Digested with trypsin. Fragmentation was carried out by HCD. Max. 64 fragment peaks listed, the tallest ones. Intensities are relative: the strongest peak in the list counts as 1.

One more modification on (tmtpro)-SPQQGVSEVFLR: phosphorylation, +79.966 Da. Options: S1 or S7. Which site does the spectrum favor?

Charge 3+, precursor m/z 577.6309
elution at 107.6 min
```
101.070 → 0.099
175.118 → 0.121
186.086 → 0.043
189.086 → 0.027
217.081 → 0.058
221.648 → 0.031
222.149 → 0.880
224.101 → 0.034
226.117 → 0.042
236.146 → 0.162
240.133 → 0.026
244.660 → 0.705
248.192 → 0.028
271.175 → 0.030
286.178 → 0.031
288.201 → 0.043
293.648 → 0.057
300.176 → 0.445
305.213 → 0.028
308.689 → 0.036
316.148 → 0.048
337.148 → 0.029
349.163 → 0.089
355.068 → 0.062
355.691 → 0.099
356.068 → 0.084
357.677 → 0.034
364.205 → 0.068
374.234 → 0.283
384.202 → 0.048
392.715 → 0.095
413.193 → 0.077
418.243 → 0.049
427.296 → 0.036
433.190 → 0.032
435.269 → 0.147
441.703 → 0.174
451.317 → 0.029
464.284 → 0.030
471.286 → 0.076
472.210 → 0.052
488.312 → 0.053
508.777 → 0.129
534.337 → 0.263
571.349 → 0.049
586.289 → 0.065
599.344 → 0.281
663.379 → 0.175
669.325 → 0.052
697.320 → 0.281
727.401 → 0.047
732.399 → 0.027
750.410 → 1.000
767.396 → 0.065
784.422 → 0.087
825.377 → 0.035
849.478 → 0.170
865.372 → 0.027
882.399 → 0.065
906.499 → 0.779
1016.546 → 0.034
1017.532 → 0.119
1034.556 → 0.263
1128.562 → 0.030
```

S1 accounts for b3 at 697.320, y6 at 750.410 and y8 at 906.499, which S7 cannot do. The location is S1: (tmtpro)-S(ph)PQQGVSEVFLR.

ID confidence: almost certain, 99%
Fragment annotation:
mz,ion
175.118,y1
288.201,y2
435.269,y3
534.337,y4
663.379,y5
750.410,y6
849.478,y7
906.499,y8
1034.556,y9
472.210,b1
697.320,b3
825.377,b4
882.399,b5
271.175,y2-NH3
418.243,y3-NH3
732.399,y6-H2O
1016.546,y9-H2O
1017.532,y9-NH3
508.777,y9-H2O++
471.286,b2-H3PO4
599.344,b3-H3PO4
727.401,b4-H3PO4
784.422,b5-H3PO4
865.372,b5-NH3
669.325,a3
186.086,internal-QG
189.086,internal-SE-CO
217.081,internal-SE
226.117,internal-PQ
316.148,internal-VSE
101.070,immonium Q
305.213,whole tag